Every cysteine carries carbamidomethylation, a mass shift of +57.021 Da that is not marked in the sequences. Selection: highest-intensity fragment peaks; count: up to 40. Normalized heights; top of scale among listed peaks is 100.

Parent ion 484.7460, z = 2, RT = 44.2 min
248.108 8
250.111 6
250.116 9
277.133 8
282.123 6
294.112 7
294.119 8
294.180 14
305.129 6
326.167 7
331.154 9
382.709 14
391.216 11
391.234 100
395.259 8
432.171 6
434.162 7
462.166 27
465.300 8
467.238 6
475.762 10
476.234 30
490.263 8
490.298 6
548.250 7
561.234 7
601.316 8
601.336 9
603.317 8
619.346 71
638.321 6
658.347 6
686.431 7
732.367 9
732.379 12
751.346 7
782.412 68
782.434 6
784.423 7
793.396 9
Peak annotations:
294.18  y2+ +FK
391.23  y3+ +P
490.30  y4+ +V
619.35  y5+ +E
782.41  y6+ +Y
601.34  y5-H2O+
382.71  y6-H2O++
476.23  precursor-NH3++
Match: WYEVPFK
P(correct): 99%
Alternative assignments: none found
Modifications: none | Elemental formula: C50H65N9O11 | Precursor error: -3.0 ppm | Explained intensity: 54% | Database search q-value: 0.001 | From protein: MPN domain-containing protein (NEF87_002993, A0ABY6HT66) | Residues: 240-246 | Protein's organism: Candidatus Lokiarchaeum | Measured neutral mass: 967.477 Da

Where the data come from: Organism(s): Candidatus Lokiarchaeum ossiferum. Conditions of this sample: material: formaldehyde-crosslinked cell lysate; treatment: anti-Lokiactin antibody pull-down; extract: immunoprecipitation, on-bead digest. The digestion used trypsin. These spectra were measured on timsTOF HT.